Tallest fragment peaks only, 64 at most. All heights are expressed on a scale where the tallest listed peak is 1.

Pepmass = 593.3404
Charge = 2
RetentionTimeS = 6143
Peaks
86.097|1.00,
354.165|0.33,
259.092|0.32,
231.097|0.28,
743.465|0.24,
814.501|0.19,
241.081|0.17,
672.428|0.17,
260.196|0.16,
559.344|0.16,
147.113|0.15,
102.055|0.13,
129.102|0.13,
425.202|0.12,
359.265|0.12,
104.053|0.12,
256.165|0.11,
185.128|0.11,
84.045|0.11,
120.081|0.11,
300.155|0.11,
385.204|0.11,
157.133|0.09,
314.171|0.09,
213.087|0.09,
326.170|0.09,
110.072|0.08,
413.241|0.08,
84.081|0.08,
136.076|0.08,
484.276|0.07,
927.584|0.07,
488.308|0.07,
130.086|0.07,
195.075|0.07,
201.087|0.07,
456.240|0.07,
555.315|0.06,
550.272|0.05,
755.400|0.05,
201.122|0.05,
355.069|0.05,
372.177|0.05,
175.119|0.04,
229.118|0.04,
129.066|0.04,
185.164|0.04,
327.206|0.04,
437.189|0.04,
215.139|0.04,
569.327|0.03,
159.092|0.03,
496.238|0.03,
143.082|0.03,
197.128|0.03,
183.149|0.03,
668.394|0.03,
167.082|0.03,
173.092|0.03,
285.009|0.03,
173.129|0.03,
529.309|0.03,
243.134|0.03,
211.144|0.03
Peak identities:
y1+ +K: 147.113
y2+ +L: 260.196
y3+ +V: 359.265
y4+ +E: 488.308
y5+ +A: 559.344
y6+ +L: 672.428
y7+ +A: 743.465
y8+ +A: 814.501
y9+ +L: 927.584
b2+ +EE: 259.092
b3+ +L: 372.177
y1-H2O+: 129.102
y1-NH3+: 130.086
b2-H2O+: 241.081
b3-H2O+: 354.165
b4-H2O+: 425.202
b5-H2O+: 496.238
a1+: 102.055
a2+: 231.097
int. AA: 143.082
int. LA-CO: 157.133
int. AE-CO: 173.092
int. LA: 185.128
int. AE: 201.087
int. EV-CO: 201.122
int. EL-CO: 215.139
int. EV: 229.118
int. EL: 243.134
int. LAA: 256.165
int. AEV: 300.155
int. ELA: 314.171
int. LAEV: 413.241
immonium E-H2O: 84.045
immonium K-NH3: 84.081
immonium L/I: 86.097
Assignment: EELAALAEVLK
Match probability: 0.99
Modified residues: none
Calculated mass: 1184.6653 Da
Precursor mass error: +0.8 ppm
Matched intensity: 76%
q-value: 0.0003
Observed mass: 1184.666 Da
Residues the ladder does not order: none

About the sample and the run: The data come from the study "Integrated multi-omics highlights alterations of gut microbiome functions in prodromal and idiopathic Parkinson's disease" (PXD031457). Enzyme: trypsin. MS instrument: Q Exactive HF.